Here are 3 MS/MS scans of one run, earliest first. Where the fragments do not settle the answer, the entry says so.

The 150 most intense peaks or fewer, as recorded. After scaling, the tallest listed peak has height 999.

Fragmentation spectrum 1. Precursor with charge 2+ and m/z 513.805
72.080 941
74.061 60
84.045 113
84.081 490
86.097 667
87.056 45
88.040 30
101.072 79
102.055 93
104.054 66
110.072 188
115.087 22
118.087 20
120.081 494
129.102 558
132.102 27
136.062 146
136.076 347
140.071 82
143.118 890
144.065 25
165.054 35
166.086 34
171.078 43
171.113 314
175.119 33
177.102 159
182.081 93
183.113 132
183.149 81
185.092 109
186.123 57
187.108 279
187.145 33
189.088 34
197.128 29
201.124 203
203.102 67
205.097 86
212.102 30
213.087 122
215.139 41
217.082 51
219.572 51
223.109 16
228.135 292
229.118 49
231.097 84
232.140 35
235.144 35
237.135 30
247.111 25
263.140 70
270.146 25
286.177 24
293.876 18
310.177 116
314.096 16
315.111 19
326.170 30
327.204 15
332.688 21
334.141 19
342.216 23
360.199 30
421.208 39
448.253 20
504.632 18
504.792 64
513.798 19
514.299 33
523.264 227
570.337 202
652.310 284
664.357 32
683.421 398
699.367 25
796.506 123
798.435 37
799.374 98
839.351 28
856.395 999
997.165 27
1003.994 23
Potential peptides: unassigned
Observed mass: 1025.595 Da

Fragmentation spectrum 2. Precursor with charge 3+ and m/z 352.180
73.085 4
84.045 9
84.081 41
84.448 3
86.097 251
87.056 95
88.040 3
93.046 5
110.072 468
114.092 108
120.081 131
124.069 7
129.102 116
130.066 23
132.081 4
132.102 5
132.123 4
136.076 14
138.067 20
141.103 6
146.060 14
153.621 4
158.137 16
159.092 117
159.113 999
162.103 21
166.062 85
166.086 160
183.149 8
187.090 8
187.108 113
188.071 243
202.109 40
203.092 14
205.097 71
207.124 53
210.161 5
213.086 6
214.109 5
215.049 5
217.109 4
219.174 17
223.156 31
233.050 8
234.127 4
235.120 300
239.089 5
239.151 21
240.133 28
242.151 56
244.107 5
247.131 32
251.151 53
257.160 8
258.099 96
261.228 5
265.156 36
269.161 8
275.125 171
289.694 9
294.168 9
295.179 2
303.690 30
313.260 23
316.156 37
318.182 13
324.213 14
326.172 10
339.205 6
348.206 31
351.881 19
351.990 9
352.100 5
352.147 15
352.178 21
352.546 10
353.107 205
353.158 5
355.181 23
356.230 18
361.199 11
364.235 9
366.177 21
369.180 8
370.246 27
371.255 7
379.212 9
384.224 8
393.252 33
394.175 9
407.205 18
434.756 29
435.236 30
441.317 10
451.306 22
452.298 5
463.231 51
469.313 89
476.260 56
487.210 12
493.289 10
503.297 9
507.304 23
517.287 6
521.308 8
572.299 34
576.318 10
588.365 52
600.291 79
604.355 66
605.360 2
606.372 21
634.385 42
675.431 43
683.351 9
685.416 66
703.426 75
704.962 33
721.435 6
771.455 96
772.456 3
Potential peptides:
1) HHPDLHLW: 90%
Observed mass: 1053.518 Da
Peak assignments:
205.097 → y1 +W
318.182 → y2 +L
683.351 → y5 +DLH
275.125 → b2 +HH
138.067 → b2 2+
487.210 → b4 +PD
244.107 → b4 2+
600.291 → b5 +L
369.180 → b6 2+ +H
247.131 → a2
572.299 → a5
352.178 → p 3+
326.172 → int. PDL
364.235 → int. LHL
366.177 → int. DLH
463.231 → int. HPDL
576.318 → int. PDLHL
86.097 → imm. L/I
88.040 → imm. D
110.072 → imm. H
159.092 → imm. W

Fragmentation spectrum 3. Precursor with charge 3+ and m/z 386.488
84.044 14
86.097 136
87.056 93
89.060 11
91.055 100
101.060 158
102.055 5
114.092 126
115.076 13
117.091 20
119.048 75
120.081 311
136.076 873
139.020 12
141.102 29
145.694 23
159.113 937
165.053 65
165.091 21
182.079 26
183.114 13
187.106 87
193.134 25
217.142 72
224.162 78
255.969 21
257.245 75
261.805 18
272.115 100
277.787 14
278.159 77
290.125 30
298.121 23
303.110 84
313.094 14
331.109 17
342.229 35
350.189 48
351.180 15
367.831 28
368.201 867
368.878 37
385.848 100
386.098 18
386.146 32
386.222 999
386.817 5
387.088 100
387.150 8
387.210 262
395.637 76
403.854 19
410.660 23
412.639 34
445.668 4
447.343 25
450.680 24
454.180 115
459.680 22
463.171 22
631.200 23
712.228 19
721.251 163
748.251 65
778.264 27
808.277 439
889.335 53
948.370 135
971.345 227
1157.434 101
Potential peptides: unknown
Observed mass: 1156.442 Da

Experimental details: Sample species: Homo sapiens. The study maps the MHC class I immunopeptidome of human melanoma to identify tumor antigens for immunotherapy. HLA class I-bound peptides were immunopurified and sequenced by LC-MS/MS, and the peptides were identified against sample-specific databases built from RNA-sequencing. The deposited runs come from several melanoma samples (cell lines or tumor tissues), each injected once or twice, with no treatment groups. No enzymatic digestion preceded the measurement of these peptides. Recorded on orbitrap.